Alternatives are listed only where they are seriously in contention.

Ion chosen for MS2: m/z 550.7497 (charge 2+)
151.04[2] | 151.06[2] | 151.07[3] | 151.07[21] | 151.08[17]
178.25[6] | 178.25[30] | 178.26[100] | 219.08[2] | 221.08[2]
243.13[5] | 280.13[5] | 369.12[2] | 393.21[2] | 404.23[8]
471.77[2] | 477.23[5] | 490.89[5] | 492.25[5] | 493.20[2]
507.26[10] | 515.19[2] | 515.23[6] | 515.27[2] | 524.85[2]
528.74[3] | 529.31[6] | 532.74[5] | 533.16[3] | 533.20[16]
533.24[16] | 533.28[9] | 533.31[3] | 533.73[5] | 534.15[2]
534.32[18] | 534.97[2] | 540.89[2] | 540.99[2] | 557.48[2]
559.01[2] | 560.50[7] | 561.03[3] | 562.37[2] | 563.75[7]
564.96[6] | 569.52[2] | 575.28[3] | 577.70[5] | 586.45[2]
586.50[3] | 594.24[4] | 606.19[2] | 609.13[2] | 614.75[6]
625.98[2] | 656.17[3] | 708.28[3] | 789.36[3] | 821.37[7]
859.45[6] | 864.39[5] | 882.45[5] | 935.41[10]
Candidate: FETDTNLNF
Assignment confidence: 90%
Chemical formula: C49H69N11O18 | Calculated monoisotopic mass: 1099.4822 Da | Explained intensity: 10% | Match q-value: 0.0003 | Order not shown by the fragments: F1-D4
Matched peaks:
- b8, 935.41
- y4, 507.26
- b7, 821.37
- y2, 280.13
- b5, 594.24
- b6, 708.28
- y3, 393.21
- b4, 493.20

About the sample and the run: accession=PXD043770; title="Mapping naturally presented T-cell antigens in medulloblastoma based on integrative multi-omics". The sample under study is from Homo sapiens. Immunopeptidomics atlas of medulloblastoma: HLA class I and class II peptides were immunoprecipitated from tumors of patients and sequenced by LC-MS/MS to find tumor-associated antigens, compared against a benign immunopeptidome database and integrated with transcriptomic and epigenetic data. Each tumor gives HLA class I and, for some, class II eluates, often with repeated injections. Sample preparation did not include digestion with a protease. The mass spectrometer used was Orbitrap Fusion Lumos, with CID as the fragmentation method.